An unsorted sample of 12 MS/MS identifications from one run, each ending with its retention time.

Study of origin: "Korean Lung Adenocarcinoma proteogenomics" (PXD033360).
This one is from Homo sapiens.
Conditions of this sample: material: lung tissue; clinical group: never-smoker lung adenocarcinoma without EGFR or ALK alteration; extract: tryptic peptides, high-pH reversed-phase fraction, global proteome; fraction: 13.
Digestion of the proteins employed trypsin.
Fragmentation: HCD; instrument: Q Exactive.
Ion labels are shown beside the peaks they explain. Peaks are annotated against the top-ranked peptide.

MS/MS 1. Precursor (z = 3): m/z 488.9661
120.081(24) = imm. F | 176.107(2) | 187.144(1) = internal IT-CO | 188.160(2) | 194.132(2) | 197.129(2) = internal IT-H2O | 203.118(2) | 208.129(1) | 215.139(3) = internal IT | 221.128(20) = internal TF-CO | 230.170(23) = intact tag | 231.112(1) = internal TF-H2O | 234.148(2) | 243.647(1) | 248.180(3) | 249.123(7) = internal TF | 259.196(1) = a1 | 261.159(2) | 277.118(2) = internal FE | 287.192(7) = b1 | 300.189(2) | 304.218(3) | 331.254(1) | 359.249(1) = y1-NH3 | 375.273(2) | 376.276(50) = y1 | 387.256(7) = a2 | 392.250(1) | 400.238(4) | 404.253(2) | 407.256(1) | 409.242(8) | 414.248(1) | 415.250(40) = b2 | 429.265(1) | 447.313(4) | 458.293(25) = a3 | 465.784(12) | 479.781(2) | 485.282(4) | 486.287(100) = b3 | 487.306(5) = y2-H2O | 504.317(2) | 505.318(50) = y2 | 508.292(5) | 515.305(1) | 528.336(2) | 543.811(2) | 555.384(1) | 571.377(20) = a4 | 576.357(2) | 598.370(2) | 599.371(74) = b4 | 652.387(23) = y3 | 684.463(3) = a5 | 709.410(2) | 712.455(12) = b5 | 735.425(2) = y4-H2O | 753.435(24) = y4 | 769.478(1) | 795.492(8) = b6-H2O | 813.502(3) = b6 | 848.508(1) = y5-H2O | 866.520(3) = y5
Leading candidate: (+229.16)-GQALITFEK(+229.16)
Confidence: 99%
Recorded at 148.5 min

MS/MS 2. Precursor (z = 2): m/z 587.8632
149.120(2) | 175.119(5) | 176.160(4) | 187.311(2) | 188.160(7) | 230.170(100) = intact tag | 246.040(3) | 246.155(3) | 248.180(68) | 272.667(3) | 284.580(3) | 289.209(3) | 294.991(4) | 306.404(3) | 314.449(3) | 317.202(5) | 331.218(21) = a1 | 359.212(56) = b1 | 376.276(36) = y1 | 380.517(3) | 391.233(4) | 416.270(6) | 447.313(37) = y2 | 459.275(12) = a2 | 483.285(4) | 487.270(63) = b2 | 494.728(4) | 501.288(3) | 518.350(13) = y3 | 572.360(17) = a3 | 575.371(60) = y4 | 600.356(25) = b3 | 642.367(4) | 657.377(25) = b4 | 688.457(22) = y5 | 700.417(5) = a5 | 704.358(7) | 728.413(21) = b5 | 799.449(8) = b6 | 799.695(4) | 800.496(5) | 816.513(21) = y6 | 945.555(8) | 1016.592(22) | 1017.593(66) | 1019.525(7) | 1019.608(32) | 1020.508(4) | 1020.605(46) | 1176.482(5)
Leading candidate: (+229.16)-EQIGAAK(+229.16)
Confidence: 99%
Recorded at 98.2 min

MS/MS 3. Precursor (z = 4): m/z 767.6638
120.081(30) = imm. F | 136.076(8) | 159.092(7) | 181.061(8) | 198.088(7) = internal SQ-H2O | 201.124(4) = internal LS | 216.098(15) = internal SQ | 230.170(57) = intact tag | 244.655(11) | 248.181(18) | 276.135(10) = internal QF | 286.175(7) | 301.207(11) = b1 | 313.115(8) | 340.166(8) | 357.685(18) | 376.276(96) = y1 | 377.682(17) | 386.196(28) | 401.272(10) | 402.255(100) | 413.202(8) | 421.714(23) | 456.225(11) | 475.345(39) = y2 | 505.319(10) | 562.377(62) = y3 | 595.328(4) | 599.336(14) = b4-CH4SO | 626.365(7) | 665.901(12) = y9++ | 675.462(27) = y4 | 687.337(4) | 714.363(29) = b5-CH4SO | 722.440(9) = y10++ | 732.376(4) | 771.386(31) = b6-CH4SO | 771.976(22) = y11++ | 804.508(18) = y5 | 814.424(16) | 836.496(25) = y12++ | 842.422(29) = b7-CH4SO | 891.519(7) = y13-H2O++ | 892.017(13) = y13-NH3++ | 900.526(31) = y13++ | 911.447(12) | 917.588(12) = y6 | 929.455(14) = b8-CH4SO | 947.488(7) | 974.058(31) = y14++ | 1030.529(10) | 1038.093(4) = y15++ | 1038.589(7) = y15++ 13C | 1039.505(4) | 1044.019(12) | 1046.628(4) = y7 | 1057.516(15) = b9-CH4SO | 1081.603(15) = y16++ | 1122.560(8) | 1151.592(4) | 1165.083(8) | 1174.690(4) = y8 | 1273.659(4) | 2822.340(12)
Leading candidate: (+229.16)-AM(+15.99)SQDGASQFQEVIRQELELSVK(+229.16)
Confidence: 90%
Recorded at 160.0 min

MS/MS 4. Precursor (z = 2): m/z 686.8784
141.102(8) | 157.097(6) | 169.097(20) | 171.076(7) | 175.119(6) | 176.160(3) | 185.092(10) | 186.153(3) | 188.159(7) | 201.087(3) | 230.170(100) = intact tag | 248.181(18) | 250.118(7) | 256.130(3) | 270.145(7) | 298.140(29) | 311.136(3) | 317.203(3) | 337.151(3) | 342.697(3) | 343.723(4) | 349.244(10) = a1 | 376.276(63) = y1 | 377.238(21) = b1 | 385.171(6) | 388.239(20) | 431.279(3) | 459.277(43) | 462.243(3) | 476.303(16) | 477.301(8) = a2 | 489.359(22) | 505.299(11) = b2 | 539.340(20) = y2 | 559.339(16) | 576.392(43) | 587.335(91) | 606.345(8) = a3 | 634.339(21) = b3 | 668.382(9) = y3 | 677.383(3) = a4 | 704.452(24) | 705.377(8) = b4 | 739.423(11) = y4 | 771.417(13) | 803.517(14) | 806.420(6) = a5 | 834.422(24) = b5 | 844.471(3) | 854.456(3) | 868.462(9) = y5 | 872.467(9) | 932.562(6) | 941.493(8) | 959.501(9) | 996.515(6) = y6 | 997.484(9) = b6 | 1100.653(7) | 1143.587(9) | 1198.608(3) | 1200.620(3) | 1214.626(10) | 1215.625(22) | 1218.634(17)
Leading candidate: (+229.16)-FQEAEYK(+229.16)
Confidence: 99%
Recorded at 122.4 min

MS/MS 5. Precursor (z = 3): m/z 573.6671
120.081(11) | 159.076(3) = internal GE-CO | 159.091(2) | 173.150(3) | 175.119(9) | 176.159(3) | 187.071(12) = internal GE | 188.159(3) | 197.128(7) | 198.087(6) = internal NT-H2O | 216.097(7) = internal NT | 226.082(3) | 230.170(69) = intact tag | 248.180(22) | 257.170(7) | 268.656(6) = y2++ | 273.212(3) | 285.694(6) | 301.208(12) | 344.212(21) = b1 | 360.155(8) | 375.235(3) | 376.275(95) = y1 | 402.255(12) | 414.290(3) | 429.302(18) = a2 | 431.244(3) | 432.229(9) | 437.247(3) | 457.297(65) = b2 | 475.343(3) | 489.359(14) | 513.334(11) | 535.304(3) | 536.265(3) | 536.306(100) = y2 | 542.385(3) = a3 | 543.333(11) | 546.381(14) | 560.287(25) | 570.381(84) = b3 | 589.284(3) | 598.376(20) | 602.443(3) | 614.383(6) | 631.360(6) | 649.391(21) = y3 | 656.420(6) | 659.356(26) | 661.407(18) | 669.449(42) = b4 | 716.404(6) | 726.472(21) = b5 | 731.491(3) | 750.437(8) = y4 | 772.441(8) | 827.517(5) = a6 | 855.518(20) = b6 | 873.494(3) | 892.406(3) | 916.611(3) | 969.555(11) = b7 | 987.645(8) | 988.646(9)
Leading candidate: (+229.16)-NILVGENTLC(+57.02)K(+229.16)
Confidence: 99%
Apparently also in the isolation window: (+229.16)-SGGMSNELNNIISR, 3+, precursor 574.30. Ions: y1 175.119, y3 375.235, b3 431.244, y6 716.404, b7 892.406
Recorded at 146.0 min

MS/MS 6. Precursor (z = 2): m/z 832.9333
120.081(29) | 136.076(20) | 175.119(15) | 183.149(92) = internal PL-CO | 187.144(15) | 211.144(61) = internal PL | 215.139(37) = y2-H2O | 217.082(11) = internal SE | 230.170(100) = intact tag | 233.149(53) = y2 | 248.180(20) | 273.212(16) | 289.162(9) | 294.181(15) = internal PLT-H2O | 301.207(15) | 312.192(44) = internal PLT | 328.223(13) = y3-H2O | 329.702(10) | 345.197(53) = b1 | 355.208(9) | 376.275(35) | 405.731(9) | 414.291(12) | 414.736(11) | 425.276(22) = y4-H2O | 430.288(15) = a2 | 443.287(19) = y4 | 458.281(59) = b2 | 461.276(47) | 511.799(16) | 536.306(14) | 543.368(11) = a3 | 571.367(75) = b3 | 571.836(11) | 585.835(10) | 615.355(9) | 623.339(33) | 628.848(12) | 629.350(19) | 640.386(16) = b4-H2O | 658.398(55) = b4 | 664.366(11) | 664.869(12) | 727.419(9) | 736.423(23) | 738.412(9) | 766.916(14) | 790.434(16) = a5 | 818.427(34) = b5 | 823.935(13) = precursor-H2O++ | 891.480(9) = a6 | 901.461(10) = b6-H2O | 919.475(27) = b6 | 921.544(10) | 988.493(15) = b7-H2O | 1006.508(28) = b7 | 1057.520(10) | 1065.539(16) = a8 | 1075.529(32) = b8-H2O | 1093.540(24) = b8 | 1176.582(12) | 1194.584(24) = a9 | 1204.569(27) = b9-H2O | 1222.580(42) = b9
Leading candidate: (+229.16)-DLLSC(+57.02)TSSEPLTL
Confidence: 99%
Recorded at 173.8 min

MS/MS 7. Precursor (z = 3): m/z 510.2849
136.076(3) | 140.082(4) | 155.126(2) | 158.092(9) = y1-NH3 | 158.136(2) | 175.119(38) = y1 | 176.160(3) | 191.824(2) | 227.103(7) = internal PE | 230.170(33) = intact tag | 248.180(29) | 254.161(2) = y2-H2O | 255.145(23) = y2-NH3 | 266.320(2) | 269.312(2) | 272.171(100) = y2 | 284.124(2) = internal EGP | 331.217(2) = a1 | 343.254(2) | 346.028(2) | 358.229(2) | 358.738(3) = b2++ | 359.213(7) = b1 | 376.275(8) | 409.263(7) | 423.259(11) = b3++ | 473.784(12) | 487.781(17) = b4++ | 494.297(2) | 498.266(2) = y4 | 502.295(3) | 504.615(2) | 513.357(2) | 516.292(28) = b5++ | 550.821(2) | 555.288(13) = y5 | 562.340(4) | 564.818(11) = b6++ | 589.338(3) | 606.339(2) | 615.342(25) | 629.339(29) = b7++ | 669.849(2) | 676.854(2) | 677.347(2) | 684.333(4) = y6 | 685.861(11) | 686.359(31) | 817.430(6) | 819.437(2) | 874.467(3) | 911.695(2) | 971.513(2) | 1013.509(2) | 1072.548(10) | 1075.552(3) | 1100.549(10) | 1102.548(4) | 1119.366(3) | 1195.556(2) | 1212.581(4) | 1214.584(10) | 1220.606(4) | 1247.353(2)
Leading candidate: (+229.16)-EK(+229.16)EEGPEPR
Confidence: 99%
Recorded at 78.1 min

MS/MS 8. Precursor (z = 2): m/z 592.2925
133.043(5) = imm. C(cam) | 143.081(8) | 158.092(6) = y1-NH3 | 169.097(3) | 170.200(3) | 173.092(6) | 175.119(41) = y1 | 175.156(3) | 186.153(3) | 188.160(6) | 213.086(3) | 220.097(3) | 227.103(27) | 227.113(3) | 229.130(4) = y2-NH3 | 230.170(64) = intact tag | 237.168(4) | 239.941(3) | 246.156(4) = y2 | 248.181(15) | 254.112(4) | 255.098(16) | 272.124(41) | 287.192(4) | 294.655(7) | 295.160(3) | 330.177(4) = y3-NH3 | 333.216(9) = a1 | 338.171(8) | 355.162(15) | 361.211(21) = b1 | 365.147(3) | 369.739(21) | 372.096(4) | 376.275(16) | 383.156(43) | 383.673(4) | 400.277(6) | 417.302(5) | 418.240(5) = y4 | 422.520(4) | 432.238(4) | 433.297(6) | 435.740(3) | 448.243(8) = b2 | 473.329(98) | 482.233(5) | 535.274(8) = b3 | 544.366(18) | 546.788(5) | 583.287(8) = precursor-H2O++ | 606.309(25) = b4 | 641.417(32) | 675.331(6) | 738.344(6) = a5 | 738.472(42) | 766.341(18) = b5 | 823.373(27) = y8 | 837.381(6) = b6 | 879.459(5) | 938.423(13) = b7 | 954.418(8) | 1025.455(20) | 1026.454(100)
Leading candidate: (+229.16)-MSSAC(+57.02)ATAR
Confidence: 99%
Recorded at 82.3 min

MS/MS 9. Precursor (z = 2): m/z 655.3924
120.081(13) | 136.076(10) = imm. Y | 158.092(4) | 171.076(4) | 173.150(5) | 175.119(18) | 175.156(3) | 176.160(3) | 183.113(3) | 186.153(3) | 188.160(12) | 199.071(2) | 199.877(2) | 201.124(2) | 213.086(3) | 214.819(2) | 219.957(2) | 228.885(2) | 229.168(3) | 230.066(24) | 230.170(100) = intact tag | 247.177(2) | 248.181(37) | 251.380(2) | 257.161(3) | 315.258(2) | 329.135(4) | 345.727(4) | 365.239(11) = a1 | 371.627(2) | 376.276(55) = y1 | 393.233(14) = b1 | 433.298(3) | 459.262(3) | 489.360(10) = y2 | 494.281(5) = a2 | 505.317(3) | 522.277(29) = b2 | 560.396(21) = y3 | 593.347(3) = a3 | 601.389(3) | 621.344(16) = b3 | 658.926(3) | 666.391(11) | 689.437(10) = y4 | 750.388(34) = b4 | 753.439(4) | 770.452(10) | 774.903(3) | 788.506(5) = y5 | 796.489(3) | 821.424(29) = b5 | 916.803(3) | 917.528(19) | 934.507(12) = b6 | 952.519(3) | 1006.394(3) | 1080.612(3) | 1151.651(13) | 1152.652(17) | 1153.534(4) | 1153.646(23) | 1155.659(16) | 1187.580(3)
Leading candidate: (+229.16)-YEVEALK(+229.16)
Confidence: 99%
Recorded at 134.7 min

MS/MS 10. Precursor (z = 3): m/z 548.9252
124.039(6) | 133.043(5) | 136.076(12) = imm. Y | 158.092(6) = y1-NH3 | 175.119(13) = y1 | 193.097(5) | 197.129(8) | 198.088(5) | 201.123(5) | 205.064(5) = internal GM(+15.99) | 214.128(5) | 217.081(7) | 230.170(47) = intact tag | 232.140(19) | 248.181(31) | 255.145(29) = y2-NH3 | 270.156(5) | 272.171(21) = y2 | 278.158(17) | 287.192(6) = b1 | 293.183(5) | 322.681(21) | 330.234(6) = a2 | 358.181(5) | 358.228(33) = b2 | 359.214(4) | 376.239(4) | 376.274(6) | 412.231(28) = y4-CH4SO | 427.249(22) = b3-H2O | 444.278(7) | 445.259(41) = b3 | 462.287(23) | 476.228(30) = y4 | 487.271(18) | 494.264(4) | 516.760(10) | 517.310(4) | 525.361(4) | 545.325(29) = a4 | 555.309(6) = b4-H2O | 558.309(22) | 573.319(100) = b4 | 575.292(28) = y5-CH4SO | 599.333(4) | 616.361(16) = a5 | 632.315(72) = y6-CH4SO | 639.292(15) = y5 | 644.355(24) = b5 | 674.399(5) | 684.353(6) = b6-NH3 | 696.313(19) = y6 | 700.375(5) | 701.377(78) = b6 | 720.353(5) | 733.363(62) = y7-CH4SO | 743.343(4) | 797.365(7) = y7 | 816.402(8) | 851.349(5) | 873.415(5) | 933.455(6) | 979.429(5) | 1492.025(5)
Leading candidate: (+229.16)-GASQAGM(+15.99)TGYGM(+15.99)PR
Confidence: 99%
Recorded at 83.6 min

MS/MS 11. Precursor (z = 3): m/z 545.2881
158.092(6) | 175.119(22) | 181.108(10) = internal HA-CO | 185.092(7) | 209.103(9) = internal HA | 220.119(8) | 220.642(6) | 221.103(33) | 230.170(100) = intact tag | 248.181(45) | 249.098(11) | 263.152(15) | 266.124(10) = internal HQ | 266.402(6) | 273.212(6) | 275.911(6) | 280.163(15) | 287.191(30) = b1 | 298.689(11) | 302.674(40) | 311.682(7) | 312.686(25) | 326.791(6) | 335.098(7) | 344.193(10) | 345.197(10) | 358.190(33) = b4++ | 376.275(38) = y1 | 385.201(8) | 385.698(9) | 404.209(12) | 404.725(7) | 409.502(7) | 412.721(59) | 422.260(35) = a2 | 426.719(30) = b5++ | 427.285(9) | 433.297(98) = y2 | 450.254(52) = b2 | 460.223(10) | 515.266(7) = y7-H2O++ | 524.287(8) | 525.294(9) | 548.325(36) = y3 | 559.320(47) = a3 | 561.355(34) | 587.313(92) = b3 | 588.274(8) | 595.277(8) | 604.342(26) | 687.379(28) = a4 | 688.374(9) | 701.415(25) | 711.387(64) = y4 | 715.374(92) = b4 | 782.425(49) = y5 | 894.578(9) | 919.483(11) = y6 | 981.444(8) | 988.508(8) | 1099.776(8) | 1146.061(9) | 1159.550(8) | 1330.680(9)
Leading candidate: (+229.16)-GYHQHAYDGK(+229.16)
Confidence: 99%
Recorded at 76.1 min

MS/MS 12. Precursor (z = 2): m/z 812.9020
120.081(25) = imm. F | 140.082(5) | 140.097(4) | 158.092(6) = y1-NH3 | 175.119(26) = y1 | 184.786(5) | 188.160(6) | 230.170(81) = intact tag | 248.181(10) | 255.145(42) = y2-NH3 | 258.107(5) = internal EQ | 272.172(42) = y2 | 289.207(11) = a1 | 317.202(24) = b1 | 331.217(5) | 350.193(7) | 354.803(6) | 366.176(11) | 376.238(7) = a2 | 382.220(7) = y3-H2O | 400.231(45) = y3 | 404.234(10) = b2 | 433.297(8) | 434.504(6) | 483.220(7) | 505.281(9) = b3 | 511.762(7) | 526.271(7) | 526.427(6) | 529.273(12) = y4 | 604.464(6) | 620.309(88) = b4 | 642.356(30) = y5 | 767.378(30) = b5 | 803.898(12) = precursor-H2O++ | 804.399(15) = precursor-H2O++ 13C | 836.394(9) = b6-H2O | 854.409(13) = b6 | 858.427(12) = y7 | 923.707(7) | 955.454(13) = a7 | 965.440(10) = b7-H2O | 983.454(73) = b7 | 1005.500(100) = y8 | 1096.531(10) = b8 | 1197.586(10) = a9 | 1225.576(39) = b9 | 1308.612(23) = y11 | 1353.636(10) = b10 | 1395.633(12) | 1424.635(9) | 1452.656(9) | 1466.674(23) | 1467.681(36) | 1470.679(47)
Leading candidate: (+229.16)-SSTDFSELEQPR
Confidence: 99%
Recorded at 128.5 min